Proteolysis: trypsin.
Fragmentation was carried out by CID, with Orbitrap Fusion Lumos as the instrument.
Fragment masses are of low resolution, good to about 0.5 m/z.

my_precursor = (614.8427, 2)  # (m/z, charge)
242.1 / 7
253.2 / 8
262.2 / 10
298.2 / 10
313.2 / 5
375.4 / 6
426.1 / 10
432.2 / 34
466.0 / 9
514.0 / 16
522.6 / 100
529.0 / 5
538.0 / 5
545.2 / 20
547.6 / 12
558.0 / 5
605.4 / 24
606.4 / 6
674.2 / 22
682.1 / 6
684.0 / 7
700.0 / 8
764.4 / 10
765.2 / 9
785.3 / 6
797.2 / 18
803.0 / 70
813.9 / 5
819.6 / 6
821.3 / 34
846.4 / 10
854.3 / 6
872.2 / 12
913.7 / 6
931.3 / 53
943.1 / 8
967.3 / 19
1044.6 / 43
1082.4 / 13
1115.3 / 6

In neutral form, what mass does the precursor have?
1227.671 Da. Working: subtract the proton mass 1.00728 from the m/z, then multiply by 2.

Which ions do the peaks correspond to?
| m/z | ion |
|---|---|
| 262.2 | y2 +DK |
| 432.2 | y4 +GL |
| 545.2 | y5 +L |
| 674.2 | y6 +E |
| 803.0 | y7 +E |
| 931.3 | y8 +Q |
| 466.0 | y8^2 |
| 1044.6 | y9 +L |
| 522.6 | y9^2 |
| 1115.3 | y10 +A |
| 298.2 | b3 +LAL |
| 426.1 | b4 +Q |
| 684.0 | b6 +EE |
| 797.2 | b7 +L |
| 854.3 | b8 +G |
| 967.3 | b9 +L |
| 1082.4 | b10 +D |
| 785.3 | y7-H2O |
| 538.0 | b5-NH3 |

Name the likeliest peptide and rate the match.
LALQEELGLDK
Confidence: almost certain, 99%
Also possible: none